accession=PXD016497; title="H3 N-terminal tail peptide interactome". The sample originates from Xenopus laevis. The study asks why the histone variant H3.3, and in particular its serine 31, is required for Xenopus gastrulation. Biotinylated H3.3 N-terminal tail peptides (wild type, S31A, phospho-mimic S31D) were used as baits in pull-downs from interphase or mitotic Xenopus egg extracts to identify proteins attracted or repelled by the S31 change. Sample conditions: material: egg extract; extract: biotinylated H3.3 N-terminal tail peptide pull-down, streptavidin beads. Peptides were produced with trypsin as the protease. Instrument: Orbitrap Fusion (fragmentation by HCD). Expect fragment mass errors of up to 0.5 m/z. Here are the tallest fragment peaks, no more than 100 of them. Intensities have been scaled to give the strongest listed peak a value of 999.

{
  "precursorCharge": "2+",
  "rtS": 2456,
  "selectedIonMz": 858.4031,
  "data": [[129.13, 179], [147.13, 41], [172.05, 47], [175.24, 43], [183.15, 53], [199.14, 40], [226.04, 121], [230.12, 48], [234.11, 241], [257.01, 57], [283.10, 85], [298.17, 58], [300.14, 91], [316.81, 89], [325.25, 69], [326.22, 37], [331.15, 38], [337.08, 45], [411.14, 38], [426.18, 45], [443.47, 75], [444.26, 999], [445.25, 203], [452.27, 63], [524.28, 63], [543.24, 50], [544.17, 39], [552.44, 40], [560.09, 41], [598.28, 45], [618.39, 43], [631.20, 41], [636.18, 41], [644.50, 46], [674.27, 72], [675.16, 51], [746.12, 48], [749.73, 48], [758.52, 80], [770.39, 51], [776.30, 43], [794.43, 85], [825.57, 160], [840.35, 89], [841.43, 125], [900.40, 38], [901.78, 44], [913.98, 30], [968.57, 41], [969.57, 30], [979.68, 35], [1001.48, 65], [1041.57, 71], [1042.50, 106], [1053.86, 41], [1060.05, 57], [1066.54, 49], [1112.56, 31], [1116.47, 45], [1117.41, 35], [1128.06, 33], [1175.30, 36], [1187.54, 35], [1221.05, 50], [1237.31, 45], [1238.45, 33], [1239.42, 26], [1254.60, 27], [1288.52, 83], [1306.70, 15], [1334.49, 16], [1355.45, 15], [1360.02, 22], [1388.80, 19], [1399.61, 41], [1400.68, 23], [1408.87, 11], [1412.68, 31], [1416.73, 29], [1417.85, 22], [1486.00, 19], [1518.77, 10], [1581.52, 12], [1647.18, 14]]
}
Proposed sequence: GNQQGDDGWNTVPISK
Estimated confidence: 99%
Monoisotopic mass: 1714.7911 Da; Matched intensity: 46%; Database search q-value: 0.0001; Neutral mass: 1714.792 Da
Peak labels: y1-H2O (129.13); y1 (147.13); b2 (172.05); y2 (234.11); b3-NH3 (283.10); b3 (300.14); b4-NH3 (411.14); y4-H2O (426.18); y4 (444.26); y4 13C (445.25); y5 (543.24); y6 (644.50); y7 (758.52); y9 (1001.48); y10 (1116.47); y10 13C (1117.41); b12-H2O (1254.60); y12 (1288.52); y13-NH3 (1399.61); y13-NH3 13C (1400.68); y13 (1416.73); y13 13C (1417.85)